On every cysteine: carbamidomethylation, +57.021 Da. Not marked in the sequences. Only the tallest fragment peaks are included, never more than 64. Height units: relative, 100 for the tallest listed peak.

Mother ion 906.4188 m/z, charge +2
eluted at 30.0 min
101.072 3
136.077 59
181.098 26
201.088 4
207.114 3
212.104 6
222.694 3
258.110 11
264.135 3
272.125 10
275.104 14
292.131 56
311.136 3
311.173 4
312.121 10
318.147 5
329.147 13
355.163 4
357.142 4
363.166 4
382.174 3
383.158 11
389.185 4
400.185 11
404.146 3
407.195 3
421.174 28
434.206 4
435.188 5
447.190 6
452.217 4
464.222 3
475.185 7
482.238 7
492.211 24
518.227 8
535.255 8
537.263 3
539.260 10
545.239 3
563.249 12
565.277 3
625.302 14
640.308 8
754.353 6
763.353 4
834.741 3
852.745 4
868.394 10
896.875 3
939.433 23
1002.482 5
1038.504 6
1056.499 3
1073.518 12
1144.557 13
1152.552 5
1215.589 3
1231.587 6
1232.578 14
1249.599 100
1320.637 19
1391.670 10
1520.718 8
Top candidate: YQEAAPNVANNTGPHAAS
Assignment confidence: secure
PTMs: none
Mass error: -0.2 ppm
Bond coverage: 12 of 17
Labelled peaks: 482.238 = y5+, 539.260 = y6+, 640.308 = y7+, 754.353 = y8+, 868.394 = y9+, 939.433 = y10+, 1038.504 = y11+, 1152.552 = y12+, 1249.599 = y13+, 625.302 = y13++, 1320.637 = y14+, 1391.670 = y15+, 1520.718 = y16+, 292.131 = b2+, 421.174 = b3+, 492.211 = b4+, 563.249 = b5+, 1231.587 = y13-H2O+, 1232.578 = y13-NH3+, 275.104 = b2-NH3+, 404.146 = b3-NH3+, 475.185 = b4-NH3+, 545.239 = b5-H2O+, 264.135 = a2+, 535.255 = a5+, 201.088 = internal EA, 212.104 = internal PN, 258.110 = internal QE, 272.125 = internal EAA, 311.136 = internal QEA-H2O, 311.173 = internal PNV, 329.147 = internal QEA, 400.185 = internal QEAA, 101.072 = immonium Q, 136.077 = immonium Y

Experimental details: The sample originates from Homo sapiens. Recorded for this sample: material: kidney tissue; method: LC-MS/MS, Q Exactive HF. Peptides were fragmented with HCD.